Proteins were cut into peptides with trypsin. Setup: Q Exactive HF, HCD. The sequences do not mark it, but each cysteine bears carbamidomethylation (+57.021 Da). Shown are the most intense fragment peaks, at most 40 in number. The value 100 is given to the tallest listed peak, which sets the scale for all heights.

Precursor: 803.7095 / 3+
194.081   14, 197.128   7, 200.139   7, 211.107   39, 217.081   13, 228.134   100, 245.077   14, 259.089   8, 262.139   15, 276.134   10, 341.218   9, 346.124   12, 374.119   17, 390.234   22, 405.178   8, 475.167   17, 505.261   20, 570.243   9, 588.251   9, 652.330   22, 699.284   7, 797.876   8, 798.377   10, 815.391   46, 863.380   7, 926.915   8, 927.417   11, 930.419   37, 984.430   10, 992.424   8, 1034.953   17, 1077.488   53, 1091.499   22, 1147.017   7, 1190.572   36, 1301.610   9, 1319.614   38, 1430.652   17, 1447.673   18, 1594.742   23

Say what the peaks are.
* 262.139 = y2 +DK
* 390.234 = y3 +K
* 505.261 = y4 +D
* 652.330 = y5 +F
* 930.419 = y7 +DY
* 1077.488 = y8 +F
* 1190.572 = y9 +L
* 1319.614 = y10 +E
* 1447.673 = y11 +Q
* 797.876 = y12++ +F
* 926.915 = y14++ +EE
* 984.430 = y15++ +D
* 1034.953 = y16++ +T
* 1091.499 = y17++ +L
* 228.134 = b2 +VQ
* 341.218 = b3 +L
* 1301.610 = y10-H2O
* 1430.652 = y11-NH3
* 1147.017 = y18-NH3++
* 211.107 = b2-NH3
* 200.139 = a2
* 217.081 = int(TD)
* 245.077 = int(DE)
* 276.134 = int(FQ)
* 346.124 = int(TDE)
* 374.119 = int(DEE)
* 405.178 = int(EFQ)
* 475.167 = int(TDEE)
* 798.377 = y12++ M+1
* 927.417 = y14++ M+1

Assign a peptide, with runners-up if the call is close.
#1 VQLTDEEFQELFDYFDKDK (prob. 99%)